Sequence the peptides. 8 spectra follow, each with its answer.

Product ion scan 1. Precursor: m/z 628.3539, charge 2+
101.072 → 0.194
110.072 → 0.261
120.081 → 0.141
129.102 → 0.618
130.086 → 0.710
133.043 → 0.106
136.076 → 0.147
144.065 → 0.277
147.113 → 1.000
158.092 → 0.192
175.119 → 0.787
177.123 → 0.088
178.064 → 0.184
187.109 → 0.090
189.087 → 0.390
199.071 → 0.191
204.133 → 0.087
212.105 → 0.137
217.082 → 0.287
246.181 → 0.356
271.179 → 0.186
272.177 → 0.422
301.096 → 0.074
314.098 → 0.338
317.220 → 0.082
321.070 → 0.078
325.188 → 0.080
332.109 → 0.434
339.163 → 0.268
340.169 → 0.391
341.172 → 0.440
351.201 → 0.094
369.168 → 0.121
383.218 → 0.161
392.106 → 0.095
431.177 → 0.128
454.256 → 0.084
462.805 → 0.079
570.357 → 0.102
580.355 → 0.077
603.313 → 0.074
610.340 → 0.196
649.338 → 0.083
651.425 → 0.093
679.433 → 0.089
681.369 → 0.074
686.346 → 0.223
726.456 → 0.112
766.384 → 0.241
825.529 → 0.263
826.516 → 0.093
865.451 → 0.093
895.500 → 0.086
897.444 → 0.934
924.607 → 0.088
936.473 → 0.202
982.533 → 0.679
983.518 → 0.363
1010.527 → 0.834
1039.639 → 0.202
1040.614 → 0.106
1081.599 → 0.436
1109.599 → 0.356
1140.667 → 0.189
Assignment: DTDVVRPNIVK - 0.99
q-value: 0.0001; Organism: Rattus norvegicus
Fragment annotation: {"129.102": "y1-H2O", "130.086": "y1-NH3", "147.113": "y1", "189.087": "a2", "199.071": "b2-H2O", "212.105": "int. PN", "217.082": "b2", "246.181": "y2", "314.098": "b3-H2O", "325.188": "int. PNI", "332.109": "b3", "431.177": "b4", "462.805": "y8++", "570.357": "y5", "686.346": "b6", "726.456": "y6", "825.529": "y7", "897.444": "b8", "924.607": "y8", "982.533": "a9", "1010.527": "b9", "1039.639": "y9", "1081.599": "a10", "1109.599": "b10", "1140.667": "y10"}

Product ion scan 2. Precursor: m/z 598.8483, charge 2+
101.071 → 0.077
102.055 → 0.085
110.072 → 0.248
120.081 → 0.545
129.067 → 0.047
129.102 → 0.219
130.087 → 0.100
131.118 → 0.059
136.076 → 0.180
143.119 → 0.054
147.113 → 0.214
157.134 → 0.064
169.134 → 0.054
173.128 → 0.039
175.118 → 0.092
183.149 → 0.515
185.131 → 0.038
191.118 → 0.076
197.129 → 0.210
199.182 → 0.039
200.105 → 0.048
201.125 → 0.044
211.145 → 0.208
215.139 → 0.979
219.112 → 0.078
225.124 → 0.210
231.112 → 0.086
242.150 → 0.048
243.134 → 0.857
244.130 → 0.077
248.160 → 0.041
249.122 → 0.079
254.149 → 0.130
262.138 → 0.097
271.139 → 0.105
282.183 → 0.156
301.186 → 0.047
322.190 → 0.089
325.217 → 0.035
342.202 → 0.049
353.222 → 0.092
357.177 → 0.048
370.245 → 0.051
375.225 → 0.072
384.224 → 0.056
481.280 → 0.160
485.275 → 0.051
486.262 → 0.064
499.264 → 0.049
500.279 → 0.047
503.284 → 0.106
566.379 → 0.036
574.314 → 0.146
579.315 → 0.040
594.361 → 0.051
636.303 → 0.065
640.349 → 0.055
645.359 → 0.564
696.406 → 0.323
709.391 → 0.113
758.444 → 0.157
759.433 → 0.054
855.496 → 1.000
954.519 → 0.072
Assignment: ELVPIAAQLDK - 0.99
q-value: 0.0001; Organism: Rattus norvegicus
Fragment annotation: {"101.071": "imm(Q)", "102.055": "a1", "129.102": "y1-H2O", "130.087": "y1-NH3", "147.113": "y1", "169.134": "int. VP-CO", "183.149": "int. PI-CO", "197.129": "int. VP", "211.145": "int. PI", "215.139": "a2", "225.124": "b2-H2O", "242.150": "int. QL", "243.134": "b2", "244.130": "y2-H2O", "262.138": "y2", "271.139": "int. AAQ", "282.183": "int. PIA", "342.202": "b3", "357.177": "int. QLD", "375.225": "y3", "384.224": "int. IAAQ", "481.280": "int. PIAAQ", "485.275": "y4-H2O", "486.262": "y4-NH3", "503.284": "y4", "574.314": "y5", "594.361": "int. PIAAQL", "645.359": "y6", "758.444": "y7", "855.496": "y8"}

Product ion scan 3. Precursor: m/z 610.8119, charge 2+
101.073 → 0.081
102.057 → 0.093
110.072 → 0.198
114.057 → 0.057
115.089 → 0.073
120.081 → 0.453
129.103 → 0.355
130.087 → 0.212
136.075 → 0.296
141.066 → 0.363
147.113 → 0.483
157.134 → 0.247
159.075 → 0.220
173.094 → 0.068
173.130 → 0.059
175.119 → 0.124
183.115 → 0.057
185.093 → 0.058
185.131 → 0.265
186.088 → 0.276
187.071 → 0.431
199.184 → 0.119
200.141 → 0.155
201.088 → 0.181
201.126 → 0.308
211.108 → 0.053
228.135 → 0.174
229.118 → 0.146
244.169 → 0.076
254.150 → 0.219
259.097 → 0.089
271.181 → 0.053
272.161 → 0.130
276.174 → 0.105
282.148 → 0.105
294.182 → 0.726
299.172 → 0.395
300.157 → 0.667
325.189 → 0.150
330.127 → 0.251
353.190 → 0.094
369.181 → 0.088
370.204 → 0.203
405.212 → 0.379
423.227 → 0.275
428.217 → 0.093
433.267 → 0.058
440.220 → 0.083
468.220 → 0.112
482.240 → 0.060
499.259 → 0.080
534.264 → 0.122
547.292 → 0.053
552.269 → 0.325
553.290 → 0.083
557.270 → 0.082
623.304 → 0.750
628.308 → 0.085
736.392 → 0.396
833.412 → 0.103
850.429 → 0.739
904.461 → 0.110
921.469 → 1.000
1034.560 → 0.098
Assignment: ADIANLAEEFK - 0.99
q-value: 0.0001; Organism: Rattus norvegicus
Fragment annotation: {"120.081": "imm(F)", "129.103": "y1-H2O", "130.087": "y1-NH3", "147.113": "y1", "157.134": "int. IA-CO", "159.075": "a2", "173.094": "int. AE-CO", "185.131": "int. IA", "186.088": "int. AN", "187.071": "b2", "200.141": "int. NL-CO", "201.088": "int. AE", "228.135": "int. NL", "229.118": "int. DI", "272.161": "a3", "276.174": "y2-H2O", "282.148": "b3-H2O", "294.182": "y2", "299.172": "int. IAN", "300.157": "b3", "405.212": "y3-H2O", "423.227": "y3", "428.217": "int. NLAE", "534.264": "y4-H2O", "552.269": "y4", "623.304": "y5", "736.392": "y6", "833.412": "y7-NH3", "850.429": "y7", "921.469": "y8", "1034.560": "y9"}

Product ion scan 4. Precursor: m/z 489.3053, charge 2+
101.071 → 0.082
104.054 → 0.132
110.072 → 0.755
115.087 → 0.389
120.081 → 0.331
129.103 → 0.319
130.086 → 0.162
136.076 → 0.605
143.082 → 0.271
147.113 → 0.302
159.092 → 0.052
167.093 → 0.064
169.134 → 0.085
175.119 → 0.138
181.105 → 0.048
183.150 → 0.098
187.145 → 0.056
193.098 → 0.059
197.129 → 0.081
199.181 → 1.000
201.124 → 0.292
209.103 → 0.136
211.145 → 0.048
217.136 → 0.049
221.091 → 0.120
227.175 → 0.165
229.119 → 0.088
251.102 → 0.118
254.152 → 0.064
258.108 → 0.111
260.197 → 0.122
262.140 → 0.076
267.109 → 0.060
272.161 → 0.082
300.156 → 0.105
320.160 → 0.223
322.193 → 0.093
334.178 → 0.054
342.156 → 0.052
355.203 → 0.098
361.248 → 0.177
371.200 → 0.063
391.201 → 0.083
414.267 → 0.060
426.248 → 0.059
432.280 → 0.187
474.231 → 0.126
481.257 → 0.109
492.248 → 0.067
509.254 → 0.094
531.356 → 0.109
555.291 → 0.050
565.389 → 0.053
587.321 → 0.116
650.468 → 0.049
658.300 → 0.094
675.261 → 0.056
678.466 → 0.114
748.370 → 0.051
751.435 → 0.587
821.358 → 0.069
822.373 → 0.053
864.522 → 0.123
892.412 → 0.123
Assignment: LLGYVATLK - 0.99
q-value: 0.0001
Fragment annotation: {"129.103": "y1-H2O", "130.086": "y1-NH3", "136.076": "imm(Y)", "147.113": "y1", "199.181": "a2", "227.175": "b2", "254.152": "int. VAT-H2O", "260.197": "y2", "272.161": "int. VAT", "320.160": "int. GYV", "334.178": "int. LGY", "361.248": "y3", "414.267": "y4-H2O", "432.280": "y4", "531.356": "y5", "751.435": "y7", "864.522": "y8"}

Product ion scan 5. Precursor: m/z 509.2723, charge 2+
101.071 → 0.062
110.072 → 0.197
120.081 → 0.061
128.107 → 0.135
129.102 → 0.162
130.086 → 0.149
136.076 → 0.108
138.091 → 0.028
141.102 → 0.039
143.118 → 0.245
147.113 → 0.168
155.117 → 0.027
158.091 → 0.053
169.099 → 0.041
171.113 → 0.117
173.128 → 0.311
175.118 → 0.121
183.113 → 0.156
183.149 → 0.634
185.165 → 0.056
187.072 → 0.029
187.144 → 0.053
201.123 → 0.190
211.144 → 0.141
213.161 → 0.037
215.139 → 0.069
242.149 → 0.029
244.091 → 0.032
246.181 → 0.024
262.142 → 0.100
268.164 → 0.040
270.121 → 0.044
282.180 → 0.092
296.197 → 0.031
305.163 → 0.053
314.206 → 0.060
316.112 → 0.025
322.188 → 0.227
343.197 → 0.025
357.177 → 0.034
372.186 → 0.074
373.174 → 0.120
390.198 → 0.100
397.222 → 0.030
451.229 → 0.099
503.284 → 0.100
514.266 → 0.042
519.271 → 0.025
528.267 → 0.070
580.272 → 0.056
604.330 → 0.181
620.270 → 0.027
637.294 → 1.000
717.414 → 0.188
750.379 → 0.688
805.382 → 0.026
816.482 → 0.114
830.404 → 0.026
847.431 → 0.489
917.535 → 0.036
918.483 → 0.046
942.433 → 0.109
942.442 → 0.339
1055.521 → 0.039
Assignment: VAPLGEEFR - 0.99
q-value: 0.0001; Organism: Bos taurus
Fragment annotation: {"120.081": "imm(F)", "141.102": "int. AP-CO", "143.118": "a2", "158.091": "y1-NH3", "169.099": "int. AP", "171.113": "b2", "175.118": "y1", "183.149": "int. PL-CO", "187.072": "int. GE", "211.144": "int. PL", "268.164": "b3", "282.180": "int. APL", "305.163": "y2-NH3", "316.112": "int. GEE", "322.188": "y2", "451.229": "y3", "580.272": "y4", "620.270": "y5-NH3", "637.294": "y5", "750.379": "y6", "830.404": "y7-NH3", "847.431": "y7"}

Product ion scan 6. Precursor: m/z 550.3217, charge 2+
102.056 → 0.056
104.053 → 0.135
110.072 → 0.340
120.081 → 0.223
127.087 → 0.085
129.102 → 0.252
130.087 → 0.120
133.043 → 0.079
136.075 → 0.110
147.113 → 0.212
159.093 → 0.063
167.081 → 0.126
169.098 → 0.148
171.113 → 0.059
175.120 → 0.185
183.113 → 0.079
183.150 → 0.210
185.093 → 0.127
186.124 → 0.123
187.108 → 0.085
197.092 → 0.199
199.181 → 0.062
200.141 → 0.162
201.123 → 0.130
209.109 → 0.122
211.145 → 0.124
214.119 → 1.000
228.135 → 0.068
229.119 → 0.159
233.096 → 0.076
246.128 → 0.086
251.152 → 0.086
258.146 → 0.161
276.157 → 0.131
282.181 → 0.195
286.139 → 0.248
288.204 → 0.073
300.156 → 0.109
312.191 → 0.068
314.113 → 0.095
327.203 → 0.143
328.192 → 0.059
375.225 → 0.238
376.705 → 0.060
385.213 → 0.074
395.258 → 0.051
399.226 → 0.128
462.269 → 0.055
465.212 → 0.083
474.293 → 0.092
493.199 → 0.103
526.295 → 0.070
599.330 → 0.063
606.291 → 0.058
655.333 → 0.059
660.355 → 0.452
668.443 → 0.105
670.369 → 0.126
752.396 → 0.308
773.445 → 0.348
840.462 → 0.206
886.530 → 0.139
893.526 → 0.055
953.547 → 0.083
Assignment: VNILGEVVEK - 0.99
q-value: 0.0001; Organism: Rattus norvegicus
Fragment annotation: {"102.056": "imm(E)", "129.102": "y1-H2O", "130.087": "y1-NH3", "147.113": "y1", "186.124": "a2", "197.092": "b2-NH3", "214.119": "b2", "258.146": "y2-H2O", "276.157": "y2", "286.139": "int. GEV", "300.156": "int. LGE", "327.203": "b3", "375.225": "y3", "399.226": "int. LGEV", "474.293": "y4", "660.355": "y6", "773.445": "y7", "886.530": "y8"}

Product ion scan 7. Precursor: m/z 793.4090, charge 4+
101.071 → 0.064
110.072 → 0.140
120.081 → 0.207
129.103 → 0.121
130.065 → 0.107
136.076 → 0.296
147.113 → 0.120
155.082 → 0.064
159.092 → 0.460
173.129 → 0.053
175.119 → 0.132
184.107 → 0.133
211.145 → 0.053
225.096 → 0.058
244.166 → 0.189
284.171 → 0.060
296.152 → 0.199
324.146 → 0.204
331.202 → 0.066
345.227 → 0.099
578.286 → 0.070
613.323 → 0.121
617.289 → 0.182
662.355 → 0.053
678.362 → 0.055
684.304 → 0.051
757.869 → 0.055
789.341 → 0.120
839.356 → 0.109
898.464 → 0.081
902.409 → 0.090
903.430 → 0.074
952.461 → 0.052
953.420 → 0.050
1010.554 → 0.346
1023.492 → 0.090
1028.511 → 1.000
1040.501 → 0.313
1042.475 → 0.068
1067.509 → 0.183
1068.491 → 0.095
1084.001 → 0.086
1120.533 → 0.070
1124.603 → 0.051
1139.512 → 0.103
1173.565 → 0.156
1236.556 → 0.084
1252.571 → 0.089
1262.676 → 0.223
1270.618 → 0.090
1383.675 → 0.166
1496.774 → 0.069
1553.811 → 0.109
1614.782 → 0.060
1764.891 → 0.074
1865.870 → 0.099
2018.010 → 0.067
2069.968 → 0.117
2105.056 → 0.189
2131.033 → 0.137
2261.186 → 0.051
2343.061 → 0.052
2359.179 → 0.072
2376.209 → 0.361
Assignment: SHQDSHPLASLPLLGYSLTIPSESENIHK - 0.90
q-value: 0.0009; Organism: Rattus norvegicus
Fragment annotation: {"101.071": "imm(Q)", "110.072": "imm(H)", "129.103": "y1-H2O", "136.076": "imm(Y)", "147.113": "y1", "225.096": "b2", "284.171": "y2", "578.286": "b11-H2O++", "789.341": "b7", "902.409": "b8", "1023.492": "y9-NH3", "1028.511": "y28+++", "1040.501": "y9", "1042.475": "b10-H2O", "1173.565": "b11", "1270.618": "b12", "1383.675": "b13", "1496.774": "b14", "1553.811": "b15", "2018.010": "b19"}

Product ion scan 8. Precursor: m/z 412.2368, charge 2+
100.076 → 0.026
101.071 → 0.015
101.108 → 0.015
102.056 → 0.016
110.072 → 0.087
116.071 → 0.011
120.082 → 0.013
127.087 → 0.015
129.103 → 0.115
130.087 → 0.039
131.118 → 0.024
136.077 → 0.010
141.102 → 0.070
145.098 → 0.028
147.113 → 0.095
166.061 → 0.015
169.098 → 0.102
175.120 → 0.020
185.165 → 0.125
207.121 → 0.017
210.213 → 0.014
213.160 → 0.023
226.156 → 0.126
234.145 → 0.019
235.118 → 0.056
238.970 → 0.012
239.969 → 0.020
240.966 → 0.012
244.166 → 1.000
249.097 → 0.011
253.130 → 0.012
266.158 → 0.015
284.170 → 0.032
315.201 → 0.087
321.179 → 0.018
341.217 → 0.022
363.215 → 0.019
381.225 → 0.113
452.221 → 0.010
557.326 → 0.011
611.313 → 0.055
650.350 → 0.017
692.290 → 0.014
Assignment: VITEPHK - 0.95
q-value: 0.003
Fragment annotation: {"101.108": "imm(K)", "102.056": "imm(E)", "110.072": "imm(H)", "129.103": "y1-H2O", "130.087": "y1-NH3", "147.113": "y1", "185.165": "a2", "213.160": "b2", "284.170": "y2", "363.215": "y3-H2O", "381.225": "y3", "611.313": "y5"}

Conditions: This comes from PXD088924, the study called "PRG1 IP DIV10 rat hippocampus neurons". The sample was prepared from Rattus norvegicus. Proteolytic enzyme: trypsin. Instrument used: Q Exactive HF-X. Processing: isotope clusters collapsed and converted to charge 1; other peaks left as measured.